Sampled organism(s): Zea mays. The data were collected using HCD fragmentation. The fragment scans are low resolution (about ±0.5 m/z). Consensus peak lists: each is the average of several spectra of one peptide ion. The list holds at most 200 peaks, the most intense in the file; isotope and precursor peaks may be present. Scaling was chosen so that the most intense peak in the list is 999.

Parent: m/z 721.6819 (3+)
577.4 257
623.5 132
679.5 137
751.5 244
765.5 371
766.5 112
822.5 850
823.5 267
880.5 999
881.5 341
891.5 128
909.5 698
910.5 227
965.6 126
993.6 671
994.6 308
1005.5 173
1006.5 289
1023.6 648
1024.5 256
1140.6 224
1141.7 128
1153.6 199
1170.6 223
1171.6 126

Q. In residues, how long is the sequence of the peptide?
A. The peptide is 20 residues long.

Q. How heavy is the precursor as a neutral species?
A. 2162.024 Da = 3 × (m/z − 1.00728).

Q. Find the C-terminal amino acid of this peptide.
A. It is arginine (R).

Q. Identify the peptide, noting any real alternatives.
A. GLLHSDQELFNSGSTDSTVR (confidence 99%)

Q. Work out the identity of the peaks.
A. 577.4 is y5; 765.5 is y7; 822.5 is y8; 909.5 is y9; 1023.6 is y10; 1170.6 is y11; 623.5 is b6; 751.5 is b7; 880.5 is b8; 993.6 is b9; 1140.6 is b10; 891.5 is y9-H2O; 1005.5 is y10-H2O; 1006.5 is y10-NH3; 1153.6 is y11-NH3; 965.6 is a9; 766.5 is y7 13C; 823.5 is y8 13C; 881.5 is b8 13C; 910.5 is y9 13C; 994.6 is b9 13C; 1024.5 is y10 13C; 1141.7 is b10 13C; 1171.6 is y11 13C

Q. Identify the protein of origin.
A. Peroxidase 66 (PER66, A5H454), residues 259 to 278.